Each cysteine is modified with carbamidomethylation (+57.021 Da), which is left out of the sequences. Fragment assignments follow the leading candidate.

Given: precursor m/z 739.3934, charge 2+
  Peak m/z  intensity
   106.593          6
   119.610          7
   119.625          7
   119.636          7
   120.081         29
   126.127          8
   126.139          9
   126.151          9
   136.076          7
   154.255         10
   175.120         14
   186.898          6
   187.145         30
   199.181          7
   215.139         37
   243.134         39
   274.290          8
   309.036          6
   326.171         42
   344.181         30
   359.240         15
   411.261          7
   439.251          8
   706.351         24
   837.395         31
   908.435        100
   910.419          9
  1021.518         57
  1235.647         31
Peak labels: 175.120 y1, 215.139 a2, 243.134 b2, 326.171 b3-H2O, 344.181 b3, 359.240 y3, 439.251 b4-H2O, 706.351 y6, 837.395 y7, 908.435 y8, 1021.518 y9, 1235.647 y11
Assignment: LETIIAMTMDALR (firm, 99%)
Calculated mass: 1476.7680 Da
Mass error: +2.9 ppm
Matched intensity: 71%
Bonds covered: 8 of 12
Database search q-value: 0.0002
From protein: Methionine--tRNA ligase, mitochondrial (MetRS-m, Q9VFL5)

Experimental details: organism=Drosophila melanogaster. Sample details: material: flight muscle. Cleaved with trypsin. Fragment spectra were generated by HCD and measured on Q Exactive HF.